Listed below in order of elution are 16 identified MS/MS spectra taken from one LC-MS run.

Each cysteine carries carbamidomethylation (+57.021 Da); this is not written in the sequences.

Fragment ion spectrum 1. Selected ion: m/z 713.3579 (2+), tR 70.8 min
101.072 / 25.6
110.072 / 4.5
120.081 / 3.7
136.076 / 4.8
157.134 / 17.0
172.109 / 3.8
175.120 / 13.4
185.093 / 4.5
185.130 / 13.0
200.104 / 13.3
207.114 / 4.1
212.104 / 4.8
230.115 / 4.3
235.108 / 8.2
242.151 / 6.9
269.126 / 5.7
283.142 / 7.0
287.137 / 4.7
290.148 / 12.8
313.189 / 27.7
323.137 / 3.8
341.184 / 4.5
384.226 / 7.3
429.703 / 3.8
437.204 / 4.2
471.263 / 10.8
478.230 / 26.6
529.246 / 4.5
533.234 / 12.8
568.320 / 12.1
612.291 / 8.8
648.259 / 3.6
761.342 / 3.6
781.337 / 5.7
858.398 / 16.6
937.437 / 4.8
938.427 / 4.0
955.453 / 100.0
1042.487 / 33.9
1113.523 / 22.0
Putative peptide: ALQASPPLDQDDR (confidence 99%)
Assigned peaks: y1 +R at 175.120; y2 +D at 290.148; y4 +QD at 533.234; y5 +D at 648.259; y6 +L at 761.342; y7 +P at 858.398; y7++ at 429.703; y8 +P at 955.453; y8++ at 478.230; y9 +S at 1042.487; y10 +A at 1113.523; b2 +AL at 185.130; b3 +Q at 313.189; b4 +A at 384.226; b5 +S at 471.263; y8-H2O at 937.437; y8-NH3 at 938.427; y11-H2O++ at 612.291; a2 at 157.134; internal QA-CO at 172.109; internal SP at 185.093; internal QA at 200.104; internal LQ at 242.151; internal QAS-H2O at 269.126; internal QAS at 287.137; immonium Q at 101.072

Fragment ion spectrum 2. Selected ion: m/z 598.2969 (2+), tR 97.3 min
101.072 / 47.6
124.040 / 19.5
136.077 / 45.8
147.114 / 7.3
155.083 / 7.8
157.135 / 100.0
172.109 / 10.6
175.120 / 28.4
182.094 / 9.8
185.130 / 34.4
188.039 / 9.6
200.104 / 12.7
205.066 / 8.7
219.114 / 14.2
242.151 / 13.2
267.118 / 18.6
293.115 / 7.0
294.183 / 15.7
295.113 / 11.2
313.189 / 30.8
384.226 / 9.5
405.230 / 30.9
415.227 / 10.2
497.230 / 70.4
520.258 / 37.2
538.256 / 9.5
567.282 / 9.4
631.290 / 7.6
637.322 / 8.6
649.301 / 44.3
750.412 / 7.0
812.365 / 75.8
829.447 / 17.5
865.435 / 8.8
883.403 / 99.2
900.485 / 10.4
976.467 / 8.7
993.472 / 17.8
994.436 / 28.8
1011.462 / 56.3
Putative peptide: AIQAYEDMVR (confidence 99%)
Assigned peaks: y1 +R at 175.120; y3 +MV at 405.230; y4 +D at 520.258; y5 +E at 649.301; y6 +Y at 812.365; y7 +A at 883.403; y8 +Q at 1011.462; b2 +AI at 185.130; b3 +Q at 313.189; b4 +A at 384.226; y5-H2O at 631.290; y8-NH3 at 994.436; y8-H2O++ at 497.230; a2 at 157.135; internal QA-CO at 172.109; internal QA at 200.104; internal IQ at 242.151; internal YE at 293.115; immonium Q at 101.072; immonium Y at 136.077

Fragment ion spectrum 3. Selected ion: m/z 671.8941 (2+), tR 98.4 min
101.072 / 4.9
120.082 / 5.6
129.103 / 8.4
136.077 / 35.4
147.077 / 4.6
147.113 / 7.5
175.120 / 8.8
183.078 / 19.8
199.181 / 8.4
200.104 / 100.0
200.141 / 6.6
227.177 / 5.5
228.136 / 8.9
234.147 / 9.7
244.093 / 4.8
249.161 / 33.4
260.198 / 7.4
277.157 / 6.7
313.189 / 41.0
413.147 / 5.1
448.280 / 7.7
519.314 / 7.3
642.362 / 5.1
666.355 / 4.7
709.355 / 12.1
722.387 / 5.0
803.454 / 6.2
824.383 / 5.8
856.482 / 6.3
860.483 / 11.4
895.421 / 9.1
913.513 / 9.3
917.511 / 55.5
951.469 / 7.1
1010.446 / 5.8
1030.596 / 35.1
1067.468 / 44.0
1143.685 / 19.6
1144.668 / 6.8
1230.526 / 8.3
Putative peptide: AQILGGGQVATLSK (confidence 99%)
Assigned peaks: y1 +K at 147.113; y2 +S at 234.147; y4 +TL at 448.280; y5 +A at 519.314; y9 at 860.483; y10 +G at 917.511; y11 +L at 1030.596; y12 +I at 1143.685; b2 +AQ at 200.104; b3 +I at 313.189; y1-H2O at 129.103; b2-NH3 at 183.078; internal IL-CO at 199.181; internal QV-CO at 200.141; internal IL at 227.177; internal QV at 228.136; immonium Q at 101.072

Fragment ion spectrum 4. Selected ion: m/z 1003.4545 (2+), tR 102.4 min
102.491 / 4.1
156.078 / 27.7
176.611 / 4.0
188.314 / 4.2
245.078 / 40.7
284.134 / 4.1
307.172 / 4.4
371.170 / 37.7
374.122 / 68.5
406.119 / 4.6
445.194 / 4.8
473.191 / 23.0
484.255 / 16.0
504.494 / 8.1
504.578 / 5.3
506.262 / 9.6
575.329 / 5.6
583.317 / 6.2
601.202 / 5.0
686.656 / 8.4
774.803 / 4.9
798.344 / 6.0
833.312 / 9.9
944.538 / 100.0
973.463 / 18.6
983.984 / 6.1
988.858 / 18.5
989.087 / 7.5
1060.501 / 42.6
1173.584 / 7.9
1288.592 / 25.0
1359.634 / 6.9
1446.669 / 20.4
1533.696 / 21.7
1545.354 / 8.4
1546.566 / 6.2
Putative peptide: DEEVSSADISSSSEVISQH (confidence 99%)
Assigned peaks: y1 +H at 156.078; y2 +Q at 284.134; y3 +S at 371.170; y4 +I at 484.255; y5 +V at 583.317; y9 at 973.463; y10 +S at 1060.501; y11 +I at 1173.584; y12 +D at 1288.592; y13 +A at 1359.634; y14 +S at 1446.669; y15 +S at 1533.696; b2 +DE at 245.078; b3 +E at 374.122; b4 +V at 473.191; b8 at 833.312; a4 at 445.194

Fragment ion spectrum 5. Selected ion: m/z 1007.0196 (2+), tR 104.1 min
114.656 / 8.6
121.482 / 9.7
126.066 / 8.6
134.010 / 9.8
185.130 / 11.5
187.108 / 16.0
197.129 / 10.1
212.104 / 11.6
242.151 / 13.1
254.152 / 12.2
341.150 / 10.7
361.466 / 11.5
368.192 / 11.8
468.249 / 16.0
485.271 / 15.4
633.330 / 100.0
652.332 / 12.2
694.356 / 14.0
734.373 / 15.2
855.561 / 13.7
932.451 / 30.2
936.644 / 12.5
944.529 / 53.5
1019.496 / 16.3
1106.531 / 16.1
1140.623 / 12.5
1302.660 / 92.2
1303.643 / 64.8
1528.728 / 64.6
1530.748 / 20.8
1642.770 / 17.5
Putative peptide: LASVNPEPVSSPTTPPEYK (confidence 90%)
Assigned peaks: y5 at 633.330; y6 +T at 734.373; y9 +SPT at 1019.496; y10 +S at 1106.531; y12 +PV at 1302.660; y14 +PE at 1528.728; y15 +N at 1642.770; b2 +LA at 185.130; b5 +SVN at 485.271; b3-H2O at 254.152; b5-NH3 at 468.249; internal SV at 187.108; internal PV at 197.129; internal NP at 212.104

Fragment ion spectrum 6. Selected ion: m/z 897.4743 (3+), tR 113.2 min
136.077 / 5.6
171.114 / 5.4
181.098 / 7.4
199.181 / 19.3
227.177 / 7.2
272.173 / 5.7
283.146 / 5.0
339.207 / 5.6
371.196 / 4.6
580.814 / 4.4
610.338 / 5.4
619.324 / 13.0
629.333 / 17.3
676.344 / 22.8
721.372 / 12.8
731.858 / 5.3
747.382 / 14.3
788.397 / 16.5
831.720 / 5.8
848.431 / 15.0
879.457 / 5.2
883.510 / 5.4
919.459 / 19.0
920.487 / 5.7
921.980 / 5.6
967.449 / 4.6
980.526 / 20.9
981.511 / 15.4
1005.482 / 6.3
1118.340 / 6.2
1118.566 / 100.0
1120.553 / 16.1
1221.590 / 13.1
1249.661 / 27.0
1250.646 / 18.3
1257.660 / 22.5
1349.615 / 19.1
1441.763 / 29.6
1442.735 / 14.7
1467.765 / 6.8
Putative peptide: SRPTPAPTATPTAPSPLQATAGPSYPR (confidence 90%)
Assigned peaks: y2 +PR at 272.173; y5 +PSY at 619.324; y6 +G at 676.344; y7 +A at 747.382; y8 +T at 848.431; y9 +A at 919.459; y11++ +LQ at 580.814; y12 +P at 1257.660; y12++ at 629.333; y14 +PS at 1441.763; y14++ at 721.372; b6 at 610.338; b9 +PTA at 879.457; b10 +T at 980.526; b13 +PTA at 1249.661; b19++ at 921.980; internal PLQ at 339.207; internal PTAT at 371.196; immonium Y at 136.077

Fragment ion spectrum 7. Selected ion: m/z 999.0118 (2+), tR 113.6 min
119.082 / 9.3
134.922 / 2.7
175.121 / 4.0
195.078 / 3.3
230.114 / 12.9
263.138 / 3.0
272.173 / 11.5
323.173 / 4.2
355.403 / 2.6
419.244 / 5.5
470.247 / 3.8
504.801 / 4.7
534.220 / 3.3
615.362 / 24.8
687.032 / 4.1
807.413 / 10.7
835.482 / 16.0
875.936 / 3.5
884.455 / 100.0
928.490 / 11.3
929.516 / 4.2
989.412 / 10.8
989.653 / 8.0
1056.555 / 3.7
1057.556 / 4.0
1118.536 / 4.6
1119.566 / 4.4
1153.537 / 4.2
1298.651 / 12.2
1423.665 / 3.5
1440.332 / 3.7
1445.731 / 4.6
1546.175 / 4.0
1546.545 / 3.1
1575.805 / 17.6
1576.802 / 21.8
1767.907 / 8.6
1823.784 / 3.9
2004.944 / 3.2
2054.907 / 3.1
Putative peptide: TQPGPAFNQQGQQPVFPR (confidence 99%)
Assigned peaks: y1 +R at 175.121; y2 +P at 272.173; y3 +F at 419.244; y5 +PV at 615.362; y8 +GQQ at 928.490; y9 +Q at 1056.555; y11 +NQ at 1298.651; y12 +F at 1445.731; y14++ +PA at 807.413; y16 +PG at 1767.907; y16++ at 884.455; b2 +TQ at 230.114; y16-NH3++ at 875.936; internal PGPA at 323.173; y9 iso1 at 1057.556

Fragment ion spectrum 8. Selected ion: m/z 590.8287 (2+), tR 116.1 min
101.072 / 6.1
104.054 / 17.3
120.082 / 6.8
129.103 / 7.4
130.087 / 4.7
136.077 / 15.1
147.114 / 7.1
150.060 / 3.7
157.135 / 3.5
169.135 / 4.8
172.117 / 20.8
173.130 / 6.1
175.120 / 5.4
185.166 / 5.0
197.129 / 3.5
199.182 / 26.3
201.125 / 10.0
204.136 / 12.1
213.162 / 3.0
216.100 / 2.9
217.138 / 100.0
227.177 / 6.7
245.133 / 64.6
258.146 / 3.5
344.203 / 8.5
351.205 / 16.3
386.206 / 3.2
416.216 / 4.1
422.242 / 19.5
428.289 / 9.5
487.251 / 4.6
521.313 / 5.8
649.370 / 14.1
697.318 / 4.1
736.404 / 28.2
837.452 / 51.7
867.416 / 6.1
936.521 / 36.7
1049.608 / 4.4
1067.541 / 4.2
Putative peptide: MLVTSGAVAFGK (confidence 99%)
Assigned peaks: y1 +K at 147.114; y2 +G at 204.136; y3 +F at 351.205; y4 +A at 422.242; y5 +V at 521.313; y7 +GA at 649.370; y8 +S at 736.404; y9 +T at 837.452; y10 +V at 936.521; y11 +L at 1049.608; b2 +ML at 245.133; b3 +V at 344.203; y1-H2O at 129.103; y1-NH3 at 130.087; a2 at 217.138; internal VT-CO at 173.130; internal LV-CO at 185.166; internal VT at 201.125; internal LV at 213.162; internal SGA at 216.100; immonium M at 104.054; immonium F at 120.082

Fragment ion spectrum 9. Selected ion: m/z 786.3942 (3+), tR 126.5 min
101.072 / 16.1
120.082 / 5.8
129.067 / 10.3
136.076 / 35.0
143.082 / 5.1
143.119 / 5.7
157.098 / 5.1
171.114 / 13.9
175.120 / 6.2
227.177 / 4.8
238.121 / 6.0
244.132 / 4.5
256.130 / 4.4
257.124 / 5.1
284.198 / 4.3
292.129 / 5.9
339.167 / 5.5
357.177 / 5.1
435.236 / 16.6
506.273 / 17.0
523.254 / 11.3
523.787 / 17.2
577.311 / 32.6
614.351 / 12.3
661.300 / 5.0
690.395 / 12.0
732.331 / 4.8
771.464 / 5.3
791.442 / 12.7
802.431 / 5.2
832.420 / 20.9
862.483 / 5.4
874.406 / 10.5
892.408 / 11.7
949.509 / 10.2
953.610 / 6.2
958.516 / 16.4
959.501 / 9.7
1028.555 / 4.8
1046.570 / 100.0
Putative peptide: AATGSYGAAAAYGAQPSATLAAPYR (confidence 99%)
Assigned peaks: y1 +R at 175.120; y3 +PY at 435.236; y4 +A at 506.273; y5 +A at 577.311; y6 +L at 690.395; y7 +T at 791.442; y8 +A at 862.483; y9 +S at 949.509; y10 +P at 1046.570; y10++ at 523.787; b2 +AA at 143.082; b3 +T at 244.132; b11 at 892.408; y10-H2O at 1028.555; b8-H2O at 661.300; b9-H2O at 732.331; b11-H2O at 874.406; internal GA at 129.067; internal PSA-H2O at 238.121; internal PSA at 256.130; internal GAQ at 257.124; internal YGA at 292.129; internal PSAT at 357.177; immonium Q at 101.072; immonium Y at 136.076

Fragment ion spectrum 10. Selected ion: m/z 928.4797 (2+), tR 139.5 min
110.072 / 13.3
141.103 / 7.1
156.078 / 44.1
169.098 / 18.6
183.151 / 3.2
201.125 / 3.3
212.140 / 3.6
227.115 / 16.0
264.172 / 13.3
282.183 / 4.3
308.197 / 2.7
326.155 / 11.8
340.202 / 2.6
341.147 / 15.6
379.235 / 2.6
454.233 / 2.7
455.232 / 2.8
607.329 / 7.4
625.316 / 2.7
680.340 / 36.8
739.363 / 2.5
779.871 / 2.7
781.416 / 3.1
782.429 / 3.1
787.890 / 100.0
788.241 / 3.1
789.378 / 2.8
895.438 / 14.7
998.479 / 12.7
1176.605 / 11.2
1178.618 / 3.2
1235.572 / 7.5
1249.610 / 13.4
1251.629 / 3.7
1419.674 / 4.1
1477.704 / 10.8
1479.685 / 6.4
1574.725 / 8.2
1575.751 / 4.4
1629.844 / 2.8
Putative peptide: APLPPMPASQSVPQDLAH (confidence 99%)
Assigned peaks: y1 +H at 156.078; y2 +A at 227.115; y3 +L at 340.202; y4 +D at 455.232; y6 +PQ at 680.340; y12 at 1249.610; y12++ at 625.316; y14 +PM at 1477.704; y14++ at 739.363; y15++ +P at 787.890; b2 +AP at 169.098; b3 +L at 282.183; b4 +P at 379.235; b6 +PM at 607.329; b12 at 1176.605; b16 at 1629.844; b3-H2O at 264.172; a2 at 141.103; internal PLP at 308.197; internal PPM at 326.155; internal PQD at 341.147; internal PQDL at 454.233; immonium H at 110.072

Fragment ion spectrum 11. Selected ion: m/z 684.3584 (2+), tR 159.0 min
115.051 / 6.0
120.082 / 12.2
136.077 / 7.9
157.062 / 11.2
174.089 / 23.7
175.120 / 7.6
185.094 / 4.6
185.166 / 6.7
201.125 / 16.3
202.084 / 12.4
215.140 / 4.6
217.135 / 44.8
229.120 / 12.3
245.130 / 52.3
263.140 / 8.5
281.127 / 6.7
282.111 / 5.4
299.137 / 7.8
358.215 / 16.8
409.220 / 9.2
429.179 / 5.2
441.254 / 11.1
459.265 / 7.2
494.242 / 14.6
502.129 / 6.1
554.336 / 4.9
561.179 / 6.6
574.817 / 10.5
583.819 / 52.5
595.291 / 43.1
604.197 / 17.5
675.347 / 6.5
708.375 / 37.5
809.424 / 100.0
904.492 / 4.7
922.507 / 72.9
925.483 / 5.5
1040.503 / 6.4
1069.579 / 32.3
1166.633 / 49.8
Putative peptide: NSPFLTITSMTR (confidence 99%)
Assigned peaks: y1 +R at 175.120; y4 +SMT at 494.242; y5 +T at 595.291; y6 +I at 708.375; y7 +T at 809.424; y8 +L at 922.507; y9 +F at 1069.579; y10 +P at 1166.633; y10++ at 583.819; b2 +NS at 202.084; b3 +P at 299.137; y8-H2O at 904.492; y10-H2O++ at 574.817; b3-H2O at 281.127; b3-NH3 at 282.111; b4-NH3 at 429.179; a2 at 174.089; precursor-H2O++ at 675.347; internal SP at 185.094; internal LT at 215.140; internal PF-CO at 217.135; internal PF at 245.130; internal PFL at 358.215; internal PFLT at 459.265; immonium F at 120.082

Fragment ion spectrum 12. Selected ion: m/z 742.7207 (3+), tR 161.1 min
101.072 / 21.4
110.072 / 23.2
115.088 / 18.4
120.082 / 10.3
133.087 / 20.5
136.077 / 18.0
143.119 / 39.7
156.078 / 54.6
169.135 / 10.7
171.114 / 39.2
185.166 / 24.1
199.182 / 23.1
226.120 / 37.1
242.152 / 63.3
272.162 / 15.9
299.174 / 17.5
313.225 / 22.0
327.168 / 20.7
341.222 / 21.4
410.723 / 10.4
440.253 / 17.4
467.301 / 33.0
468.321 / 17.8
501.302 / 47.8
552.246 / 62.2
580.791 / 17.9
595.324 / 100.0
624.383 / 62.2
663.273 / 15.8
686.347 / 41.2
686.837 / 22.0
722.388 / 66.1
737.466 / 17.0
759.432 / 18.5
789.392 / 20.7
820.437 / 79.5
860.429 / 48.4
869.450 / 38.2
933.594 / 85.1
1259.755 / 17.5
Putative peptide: AVAVWGIGTPGGPQDPQPGLTAH (confidence 90%)
Assigned peaks: y1 +H at 156.078; y6 at 595.324; y8 +PQ at 820.437; y8++ at 410.723; y11++ +PQD at 580.791; y14++ +PGG at 686.347; b2 +AV at 171.114; b3 +A at 242.152; b4 +V at 341.222; a2 at 143.119; a4 at 313.225; internal IGT at 272.162; internal PGLTA at 440.253; internal PGGPQD at 552.246; immonium Q at 101.072; immonium H at 110.072

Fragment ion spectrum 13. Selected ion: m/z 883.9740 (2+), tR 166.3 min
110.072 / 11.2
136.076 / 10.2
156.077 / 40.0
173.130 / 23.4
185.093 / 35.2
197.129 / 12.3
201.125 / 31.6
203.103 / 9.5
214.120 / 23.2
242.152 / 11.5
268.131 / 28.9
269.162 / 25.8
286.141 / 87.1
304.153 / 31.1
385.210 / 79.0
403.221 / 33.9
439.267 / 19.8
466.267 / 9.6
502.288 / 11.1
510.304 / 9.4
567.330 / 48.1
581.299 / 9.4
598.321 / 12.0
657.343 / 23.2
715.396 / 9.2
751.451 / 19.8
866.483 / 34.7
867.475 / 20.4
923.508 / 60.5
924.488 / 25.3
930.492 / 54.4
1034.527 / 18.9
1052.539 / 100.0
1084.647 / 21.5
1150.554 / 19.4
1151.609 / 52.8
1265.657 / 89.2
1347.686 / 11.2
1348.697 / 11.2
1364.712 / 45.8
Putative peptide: TTTVVNVEGDALGAGILH (confidence 99%)
Assigned peaks: y1 +H at 156.077; y2 +L at 269.162; y4 +GI at 439.267; y5 +A at 510.304; y6 +G at 567.330; y8 +AL at 751.451; y9 +D at 866.483; y10 +G at 923.508; y11 +E at 1052.539; y12 +V at 1151.609; y13 +N at 1265.657; y14 +V at 1364.712; b2 +TT at 203.103; b3 +T at 304.153; b4 +V at 403.221; b5 +V at 502.288; b7 +NV at 715.396; y11-H2O at 1034.527; y14-NH3 at 1347.686; b2-H2O at 185.093; b3-H2O at 286.141; b4-H2O at 385.210; b6-H2O at 598.321; internal TV-CO at 173.130; internal TV at 201.125; internal VN at 214.120; internal ALG at 242.152; immonium H at 110.072; y14-NH3 iso1 at 1348.697

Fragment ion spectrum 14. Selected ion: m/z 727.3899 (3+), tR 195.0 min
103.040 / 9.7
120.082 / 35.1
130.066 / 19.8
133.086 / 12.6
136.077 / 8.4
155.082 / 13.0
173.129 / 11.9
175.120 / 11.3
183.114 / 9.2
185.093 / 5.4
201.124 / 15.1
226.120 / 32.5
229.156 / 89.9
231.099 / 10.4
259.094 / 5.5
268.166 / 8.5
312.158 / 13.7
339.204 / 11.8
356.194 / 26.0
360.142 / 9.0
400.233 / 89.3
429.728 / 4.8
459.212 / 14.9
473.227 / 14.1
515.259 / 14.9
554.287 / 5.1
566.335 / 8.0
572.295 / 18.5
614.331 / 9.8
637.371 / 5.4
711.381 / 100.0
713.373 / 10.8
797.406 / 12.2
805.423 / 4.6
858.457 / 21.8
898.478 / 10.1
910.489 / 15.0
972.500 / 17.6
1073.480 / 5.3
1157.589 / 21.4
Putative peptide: VTEELPQLINANFPVDPQR (confidence 99%)
Assigned peaks: y1 +R at 175.120; y3 +PQ at 400.233; y4 +D at 515.259; y5 +V at 614.331; y6 +P at 711.381; y6++ at 356.194; y7 +F at 858.457; y7++ at 429.728; y8 +N at 972.500; y10 +NA at 1157.589; b2 +VT at 201.124; b4 +EE at 459.212; b5 +L at 572.295; b7 +PQ at 797.406; b8 +L at 910.489; b2-H2O at 183.114; b3-H2O at 312.158; b5-H2O at 554.287; a2 at 173.129; internal PQ at 226.120; internal TE at 231.099; internal EE at 259.094; internal LPQ at 339.204; internal TEE at 360.142; internal TEEL at 473.227; internal PQLIN at 566.335; internal PQLINA at 637.371; immonium F at 120.082

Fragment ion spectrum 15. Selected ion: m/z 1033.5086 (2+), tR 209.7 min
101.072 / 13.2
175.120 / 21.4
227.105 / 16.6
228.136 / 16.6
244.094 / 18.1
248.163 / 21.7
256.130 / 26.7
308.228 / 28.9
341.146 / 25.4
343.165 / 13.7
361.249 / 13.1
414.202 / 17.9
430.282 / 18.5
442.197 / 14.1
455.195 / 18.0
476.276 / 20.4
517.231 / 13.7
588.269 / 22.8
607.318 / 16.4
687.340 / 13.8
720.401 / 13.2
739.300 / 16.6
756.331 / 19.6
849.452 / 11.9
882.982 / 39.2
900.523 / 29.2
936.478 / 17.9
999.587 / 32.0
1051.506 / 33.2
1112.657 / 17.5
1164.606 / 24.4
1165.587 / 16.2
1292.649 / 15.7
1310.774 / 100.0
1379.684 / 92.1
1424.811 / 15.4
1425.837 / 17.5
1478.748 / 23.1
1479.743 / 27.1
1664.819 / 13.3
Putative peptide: SSVQDAVSQLDSELMDITK (confidence 99%)
Assigned peaks: y2 +TK at 248.163; y3 +I at 361.249; y4 +D at 476.276; y5 +M at 607.318; y6 +L at 720.401; y7 +E at 849.452; y8 +S at 936.478; y9 +D at 1051.506; y11 +QL at 1292.649; y12 +S at 1379.684; y13 +V at 1478.748; y15 +DA at 1664.819; b5 at 517.231; b6 +A at 588.269; b7 +V at 687.340; b3-H2O at 256.130; internal VQD at 343.165; internal VQDA at 414.202; immonium Q at 101.072; y13 iso1 at 1479.743

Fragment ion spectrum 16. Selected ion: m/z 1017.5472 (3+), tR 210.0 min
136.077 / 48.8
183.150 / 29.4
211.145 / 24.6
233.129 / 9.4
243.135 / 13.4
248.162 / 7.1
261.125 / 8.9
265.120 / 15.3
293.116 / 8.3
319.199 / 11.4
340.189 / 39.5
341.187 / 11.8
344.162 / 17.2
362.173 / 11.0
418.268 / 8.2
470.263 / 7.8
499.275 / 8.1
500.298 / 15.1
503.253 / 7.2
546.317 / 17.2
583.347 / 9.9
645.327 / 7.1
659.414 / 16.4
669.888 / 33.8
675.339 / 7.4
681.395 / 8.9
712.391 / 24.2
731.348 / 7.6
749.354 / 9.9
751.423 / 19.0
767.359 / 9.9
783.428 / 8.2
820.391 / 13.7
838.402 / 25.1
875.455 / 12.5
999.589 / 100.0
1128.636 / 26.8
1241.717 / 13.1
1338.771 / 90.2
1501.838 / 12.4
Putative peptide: EYPYTLAPATSILEYPIEPSGVLGAVATK (confidence 90%)
Assigned peaks: y2 +TK at 248.162; y3 +A at 319.199; y4 +V at 418.268; y7 +LGA at 659.414; y11 at 999.589; y11++ at 500.298; y12 +E at 1128.636; y13 +I at 1241.717; y14 +P at 1338.771; y14++ at 669.888; y15 +Y at 1501.838; y15++ at 751.423; b2 +EY at 293.116; b6 at 767.359; b7 +A at 838.402; b6-H2O at 749.354; b7-H2O at 820.391; a2 at 265.120; a3 at 362.173; internal PI-CO at 183.150; internal PI at 211.145; internal YP-CO at 233.129; internal LE at 243.135; internal YP at 261.125; internal PIE at 340.189; internal PATSI at 470.263; internal LEYP at 503.253; internal PATSIL at 583.347; immonium Y at 136.077

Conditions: Sample organism: Homo sapiens. Sample conditions: method: Q Exactive, LC-MS/MS. Precursor fragmentation: HCD.